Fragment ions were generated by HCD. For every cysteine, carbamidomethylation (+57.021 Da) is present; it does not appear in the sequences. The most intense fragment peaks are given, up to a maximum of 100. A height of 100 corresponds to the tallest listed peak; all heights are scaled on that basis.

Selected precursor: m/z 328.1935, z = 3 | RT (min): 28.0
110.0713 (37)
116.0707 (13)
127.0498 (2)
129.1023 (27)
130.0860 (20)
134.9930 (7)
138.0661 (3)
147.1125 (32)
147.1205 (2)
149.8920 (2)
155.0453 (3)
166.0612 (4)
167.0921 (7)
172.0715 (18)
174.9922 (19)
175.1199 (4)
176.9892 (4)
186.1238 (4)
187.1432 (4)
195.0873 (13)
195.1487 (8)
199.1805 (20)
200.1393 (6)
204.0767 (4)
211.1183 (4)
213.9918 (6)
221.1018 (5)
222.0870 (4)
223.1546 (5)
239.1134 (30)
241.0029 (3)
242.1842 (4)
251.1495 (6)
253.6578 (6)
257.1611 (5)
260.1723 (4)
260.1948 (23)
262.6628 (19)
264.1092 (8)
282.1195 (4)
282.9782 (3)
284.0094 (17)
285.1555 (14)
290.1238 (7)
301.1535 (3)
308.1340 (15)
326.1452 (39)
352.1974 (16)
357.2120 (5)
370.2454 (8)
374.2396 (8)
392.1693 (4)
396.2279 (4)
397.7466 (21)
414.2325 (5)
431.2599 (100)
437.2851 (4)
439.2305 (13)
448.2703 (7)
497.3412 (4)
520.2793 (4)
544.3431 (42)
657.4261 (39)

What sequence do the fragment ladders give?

The uncharged mass of the precursor at m/z 328.1935 (3+) is 981.559 Da.

We read the y series from the C-terminus, starting from water plus a proton (19.018):
y1 147.1125: +128.0947 = K
y2 260.1948: +113.0823 = L/I
y3 374.2396: +114.0448 = N
y4 431.2599: +57.0203 = G
y5 544.3431: +113.0832 = L/I
y6 657.4261: +113.0830 = L/I
Gap between the last y ion and the whole peptide (MH+): 325.14 = a stretch that the mass alone does not identify

b ladder from the N-terminus, baseline proton = 1.007:
b(n) 326.1452: +325.1379 = a stretch that the mass alone does not identify
b(n) 439.2305: +113.0853 = L/I

From these steps alone: [gap 325.1379]LLGNLK. L stands for leucine or isoleucine, which have the same mass.

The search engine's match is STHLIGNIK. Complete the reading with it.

Gap 325.1379 -> STH (325.139)
Peptide mass: 981.561 Da (calculated).

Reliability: 99%
Assignments: {"147.1125": "y1", "260.1948": "y2", "374.2396": "y3", "431.2599": "y4", "544.3431": "y5", "657.4261": "y6", "397.7466": "y7++", "448.2703": "y8++", "326.1452": "b3", "439.2305": "b4", "129.1023": "y1-H2O", "130.0860": "y1-NH3", "242.1842": "y2-H2O", "357.2120": "y3-NH3", "414.2325": "y4-NH3", "308.1340": "b3-H2O", "172.0715": "int. GN", "211.1183": "int. TH-CO", "221.1018": "int. TH-H2O", "223.1546": "int. HL-CO", "239.1134": "int. TH", "251.1495": "int. HL", "285.1555": "int. IGN", "352.1974": "int. THL", "110.0713": "immonium H"}